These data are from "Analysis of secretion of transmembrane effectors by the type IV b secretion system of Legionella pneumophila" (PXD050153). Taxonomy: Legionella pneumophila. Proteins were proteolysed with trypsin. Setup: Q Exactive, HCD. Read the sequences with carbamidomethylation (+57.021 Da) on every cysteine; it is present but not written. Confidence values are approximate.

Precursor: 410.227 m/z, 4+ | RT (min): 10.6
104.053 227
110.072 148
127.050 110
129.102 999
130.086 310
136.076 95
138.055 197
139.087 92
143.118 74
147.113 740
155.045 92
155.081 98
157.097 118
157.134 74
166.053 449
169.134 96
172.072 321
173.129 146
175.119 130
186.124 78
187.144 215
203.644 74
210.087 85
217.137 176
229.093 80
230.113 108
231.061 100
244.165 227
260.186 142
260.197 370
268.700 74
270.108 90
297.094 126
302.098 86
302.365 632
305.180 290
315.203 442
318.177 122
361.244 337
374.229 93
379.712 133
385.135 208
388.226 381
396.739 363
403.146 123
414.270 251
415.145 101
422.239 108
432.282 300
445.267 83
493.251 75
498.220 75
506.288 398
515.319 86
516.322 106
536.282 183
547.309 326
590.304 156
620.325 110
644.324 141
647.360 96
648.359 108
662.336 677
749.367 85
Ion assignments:
* 147.113 = y1 +K
* 260.197 = y2 +I
* 361.244 = y3 +T
* 432.282 = y4 +A
* 547.309 = y5 +D
* 662.336 = y6 +D
* 749.367 = y7 +S
* 129.102 = b2++ +KK
* 396.739 = b7++
* 445.267 = b8++ +P
* 130.086 = y1-NH3
* 414.270 = y4-H2O
* 644.324 = y6-H2O
* 388.226 = b7-NH3++
* 229.093 = NN internal
* 231.061 = DD internal
* 302.098 = DDA internal
* 403.146 = DDAT internal
* 415.145 = PSDD internal
* 422.239 = PPIN internal
* 536.282 = PPINN internal
Ranking:
1. KKPPINNPSDDATIK: 99%
PTMs: none; Chemical formula: C71H120N20O24; Bonds covered: 9 of 14; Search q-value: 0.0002